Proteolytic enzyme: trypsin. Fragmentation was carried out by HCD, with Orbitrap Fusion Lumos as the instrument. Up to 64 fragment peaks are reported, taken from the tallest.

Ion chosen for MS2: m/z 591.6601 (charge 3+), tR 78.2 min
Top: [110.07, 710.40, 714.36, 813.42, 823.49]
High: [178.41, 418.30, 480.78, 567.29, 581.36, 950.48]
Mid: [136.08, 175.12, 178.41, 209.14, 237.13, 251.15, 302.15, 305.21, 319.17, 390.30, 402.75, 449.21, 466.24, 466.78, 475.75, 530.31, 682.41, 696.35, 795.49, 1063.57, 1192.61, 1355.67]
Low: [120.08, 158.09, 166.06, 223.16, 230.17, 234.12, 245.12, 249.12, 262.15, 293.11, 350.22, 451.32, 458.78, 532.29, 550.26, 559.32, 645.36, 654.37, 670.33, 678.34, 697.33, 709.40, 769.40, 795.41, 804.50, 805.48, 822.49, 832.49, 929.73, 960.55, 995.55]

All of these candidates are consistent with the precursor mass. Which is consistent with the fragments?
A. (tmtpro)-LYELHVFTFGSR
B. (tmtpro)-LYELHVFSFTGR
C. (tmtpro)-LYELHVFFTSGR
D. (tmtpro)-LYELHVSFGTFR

A fits best. Matched b and y ions by option: 22 for A, 18 for B, 19 for C and 17 for D.

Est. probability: 99%
Peak annotations: 823.49 = b4 | 714.36 = y6 | 110.07 = H immonium | 710.40 = b3 | 813.42 = y7 | 480.78 = b5²⁺ | 567.29 = y5 | 950.48 = y8 | 418.30 = b1 | 581.36 = b2 | 475.75 = y8²⁺ | 795.49 = a4 | 1355.67 = y11 | 209.14 = int HV-CO | 466.24 = y4 | 175.12 = y1 | 237.13 = int HV | 449.21 = y4-NH3 | 136.08 = Y immonium | 1063.57 = y9 | 682.41 = a3 | 251.15 = int LH | 530.31 = b6²⁺ | 305.21 = cleaved tag | 1192.61 = y10 | 390.30 = a1 | 302.15 = y3-NH3 | 319.17 = y3 | 696.35 = y6-H2O | 120.08 = F immonium | 350.22 = int LHV | 795.41 = y7-H2O | 697.33 = y6-NH3 | 158.09 = y1-NH3 | 960.55 = b5 | 293.11 = int YE | 678.34 = y11²⁺ | 805.48 = b4-H2O | 532.29 = y9²⁺ | 550.26 = y5-NH3 | 249.12 = int FT | 223.16 = int LH-CO | 645.36 = b8-H2O²⁺ | 654.37 = b8²⁺ | 245.12 = y2-NH3 | 262.15 = y2